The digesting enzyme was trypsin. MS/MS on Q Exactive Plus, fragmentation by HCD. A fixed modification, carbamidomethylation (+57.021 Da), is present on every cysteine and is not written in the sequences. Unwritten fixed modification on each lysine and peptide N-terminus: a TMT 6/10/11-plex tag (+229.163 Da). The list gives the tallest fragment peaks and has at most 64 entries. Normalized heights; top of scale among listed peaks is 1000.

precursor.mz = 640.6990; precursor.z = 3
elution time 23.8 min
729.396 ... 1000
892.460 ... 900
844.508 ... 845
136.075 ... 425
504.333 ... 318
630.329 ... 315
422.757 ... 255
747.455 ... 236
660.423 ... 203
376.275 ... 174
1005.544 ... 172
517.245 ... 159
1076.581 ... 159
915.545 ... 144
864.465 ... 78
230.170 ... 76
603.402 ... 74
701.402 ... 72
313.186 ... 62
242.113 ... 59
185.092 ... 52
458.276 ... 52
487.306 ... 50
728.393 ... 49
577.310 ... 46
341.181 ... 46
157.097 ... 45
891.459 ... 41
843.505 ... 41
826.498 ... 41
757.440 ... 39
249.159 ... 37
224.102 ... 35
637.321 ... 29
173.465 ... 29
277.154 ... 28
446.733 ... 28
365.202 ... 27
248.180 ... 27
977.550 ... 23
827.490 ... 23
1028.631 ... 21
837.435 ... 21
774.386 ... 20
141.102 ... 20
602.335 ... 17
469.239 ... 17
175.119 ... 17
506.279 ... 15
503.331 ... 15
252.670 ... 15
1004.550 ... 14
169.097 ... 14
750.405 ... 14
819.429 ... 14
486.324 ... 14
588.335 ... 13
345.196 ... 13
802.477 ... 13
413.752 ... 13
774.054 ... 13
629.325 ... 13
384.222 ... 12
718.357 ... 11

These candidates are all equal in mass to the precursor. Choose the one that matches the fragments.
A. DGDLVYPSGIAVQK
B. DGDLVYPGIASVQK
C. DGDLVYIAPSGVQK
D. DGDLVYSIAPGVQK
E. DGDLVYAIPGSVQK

Candidate C: DGDLVYIAPSGVQK.

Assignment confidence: 99%
Peak labels:
729.40	b5+
892.46	b6+
844.51	y6+
136.08	imm(Y)
504.33	y2+
630.33	b4+
422.76	y6++
747.46	y5+
660.42	y4+
376.28	y1+
1005.54	b7+
517.25	b3+
1076.58	b8+
915.55	y7+
864.47	a6+
230.17	cleaved tag
603.40	y3+
701.40	a5+
242.11	internal PSG
185.09	internal PS
458.28	y7++
487.31	y2-NH3+
341.18	internal PSGV
157.10	internal GV
826.50	y6-H2O+
249.16	internal YI-CO
224.10	internal PSG-H2O
277.15	internal YI
977.55	a7+
1028.63	y8+
141.10	internal AP-CO
602.34	a4+
469.24	internal PSGVQ
252.67	y2++
169.10	internal AP
486.32	y2-H2O+
345.20	b1+
413.75	y6-H2O++